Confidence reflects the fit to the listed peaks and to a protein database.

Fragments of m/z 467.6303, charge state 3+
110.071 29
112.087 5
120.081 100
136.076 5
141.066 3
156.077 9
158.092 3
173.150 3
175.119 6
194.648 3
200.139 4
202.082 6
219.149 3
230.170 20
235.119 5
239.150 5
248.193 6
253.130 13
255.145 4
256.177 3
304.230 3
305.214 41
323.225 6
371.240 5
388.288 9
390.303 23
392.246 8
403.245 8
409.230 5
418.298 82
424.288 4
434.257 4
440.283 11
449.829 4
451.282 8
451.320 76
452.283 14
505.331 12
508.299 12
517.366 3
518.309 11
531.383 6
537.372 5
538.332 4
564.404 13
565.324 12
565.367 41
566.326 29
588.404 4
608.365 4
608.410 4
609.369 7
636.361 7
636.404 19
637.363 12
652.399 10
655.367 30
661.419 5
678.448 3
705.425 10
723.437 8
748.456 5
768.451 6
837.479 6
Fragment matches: y1 = 451.320, y2 = 564.404, y3 = 678.448, b1 = 418.298, b2 = 565.367, b3 = 636.404, b4 = 723.437, b5 = 837.479, y3-NH3 = 661.419, y4-NH3 = 748.456, b4-H2O = 705.425, a1 = 390.303, a2 = 537.372, a3 = 608.410, internal-SN = 202.082, immonium F = 120.081, cleaved tag = 305.214
Proposed peptides:
#1 [TMTpro]-IFASNLK[TMTpro]	very strong, 98%
Mods: a TMTpro tag on the N-terminus and a TMTpro tag on K7
Chemical formula: C53[13C]14H111N11[15N]4O16
Calculated monoisotopic mass: 1399.8684 Da
Backbone bonds with an ion: 6 of 6
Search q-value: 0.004
Protein: Bystin (BYSL, Q13895)
Protein positions: 236-242
Organism: Homo sapiens
Order not fixed by the main ion series: none

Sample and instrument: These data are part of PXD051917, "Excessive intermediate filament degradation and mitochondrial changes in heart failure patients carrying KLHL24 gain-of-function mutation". Species: Homo sapiens. Digestion of the proteins employed trypsin. The instrument was Orbitrap Exploris 480, and the fragmentation method was HCD.